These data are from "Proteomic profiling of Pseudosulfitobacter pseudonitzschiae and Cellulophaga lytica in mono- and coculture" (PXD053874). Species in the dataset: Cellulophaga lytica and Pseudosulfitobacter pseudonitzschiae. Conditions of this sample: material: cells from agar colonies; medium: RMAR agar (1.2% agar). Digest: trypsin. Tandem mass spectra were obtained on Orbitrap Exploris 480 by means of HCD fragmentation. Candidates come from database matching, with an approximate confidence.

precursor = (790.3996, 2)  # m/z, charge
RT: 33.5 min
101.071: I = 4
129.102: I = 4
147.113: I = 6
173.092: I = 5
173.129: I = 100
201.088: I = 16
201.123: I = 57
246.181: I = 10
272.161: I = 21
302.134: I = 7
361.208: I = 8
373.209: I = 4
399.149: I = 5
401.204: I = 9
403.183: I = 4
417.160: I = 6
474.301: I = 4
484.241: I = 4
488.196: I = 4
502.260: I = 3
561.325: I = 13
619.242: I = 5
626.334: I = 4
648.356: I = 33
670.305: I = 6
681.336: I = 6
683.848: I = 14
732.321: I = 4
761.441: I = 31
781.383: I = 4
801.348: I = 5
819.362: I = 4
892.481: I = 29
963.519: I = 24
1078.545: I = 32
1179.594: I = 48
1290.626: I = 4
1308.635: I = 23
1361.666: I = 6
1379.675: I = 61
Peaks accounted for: y1-H2O+ at 129.10; y1+ at 147.11; internal AE-CO at 173.09; a2+ at 173.13; internal AE at 201.09; b2+ at 201.12; y2+ at 246.18; b3+ at 272.16; internal AET at 302.13; y3+ at 361.21; a4+ at 373.21; b4+ at 401.20; internal SSLD at 403.18; internal AETD at 417.16; b5-H2O+ at 484.24; y5+ at 561.33; y6+ at 648.36; b7-H2O+ at 670.31; y13-H2O++ at 681.34; y7+ at 761.44; b8-H2O+ at 801.35; b8+ at 819.36; y8+ at 892.48; y9+ at 963.52; y10+ at 1078.55; y11+ at 1179.59; y12-H2O+ at 1290.63; y12+ at 1308.64; y13-H2O+ at 1361.67; y13+ at 1379.68
Rank 1: TVAETDAMLSSLDVK 0.99
Theoretical neutral mass: 1578.7811 Da
Share of listed intensity explained: 92%
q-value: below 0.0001
Source protein: Endothelin-converting enzyme 1 (Celly_1578, F0RA58)
Precursor neutral mass: 1578.785 Da
Residues the ladder does not order: T1-V2, S11-L12